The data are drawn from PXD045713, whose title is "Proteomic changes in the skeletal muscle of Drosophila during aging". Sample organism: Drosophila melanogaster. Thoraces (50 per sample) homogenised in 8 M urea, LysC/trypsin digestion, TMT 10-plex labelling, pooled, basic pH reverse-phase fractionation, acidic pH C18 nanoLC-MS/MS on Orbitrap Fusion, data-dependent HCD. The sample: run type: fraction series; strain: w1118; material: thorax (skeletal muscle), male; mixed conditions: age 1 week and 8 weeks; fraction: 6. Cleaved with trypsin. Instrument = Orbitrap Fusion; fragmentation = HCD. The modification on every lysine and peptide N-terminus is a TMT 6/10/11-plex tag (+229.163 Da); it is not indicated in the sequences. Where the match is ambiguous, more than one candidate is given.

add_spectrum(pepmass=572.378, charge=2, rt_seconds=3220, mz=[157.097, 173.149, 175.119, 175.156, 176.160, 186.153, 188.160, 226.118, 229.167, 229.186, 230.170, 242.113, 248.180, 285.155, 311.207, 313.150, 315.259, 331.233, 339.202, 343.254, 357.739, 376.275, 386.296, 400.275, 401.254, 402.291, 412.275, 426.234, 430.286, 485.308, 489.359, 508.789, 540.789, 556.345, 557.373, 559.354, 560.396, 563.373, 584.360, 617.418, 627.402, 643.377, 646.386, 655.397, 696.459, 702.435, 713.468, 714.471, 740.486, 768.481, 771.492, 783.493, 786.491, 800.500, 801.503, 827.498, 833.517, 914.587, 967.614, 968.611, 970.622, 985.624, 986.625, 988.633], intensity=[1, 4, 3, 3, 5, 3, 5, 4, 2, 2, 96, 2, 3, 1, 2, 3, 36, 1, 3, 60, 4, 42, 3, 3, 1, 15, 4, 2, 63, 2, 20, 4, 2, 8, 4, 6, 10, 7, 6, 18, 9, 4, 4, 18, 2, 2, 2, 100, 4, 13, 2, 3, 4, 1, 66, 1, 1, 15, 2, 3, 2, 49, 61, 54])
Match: LSPGALK (high, 99%)
Explained intensity: 69%
Bond coverage: 6 of 6
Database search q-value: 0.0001
Observed mass: 1142.741 Da
Order not fixed by the main ion series: none
Annotated peaks:
376.275  y1
489.359  y2
560.396  y3
617.418  y4
714.471  y5
357.739  y5²⁺
801.503  y6
401.254  y6²⁺
343.254  b1
430.286  b2
584.360  b4
655.397  b5
768.481  b6
783.493  y6-H2O
412.275  b2-H2O
315.259  a1
402.291  a2
627.402  a5
740.486  a6
563.373  precursor-H2O²⁺
226.118  int PGA
242.113  int SPG
313.150  int SPGA
339.202  int PGAL
230.170  cleaved tag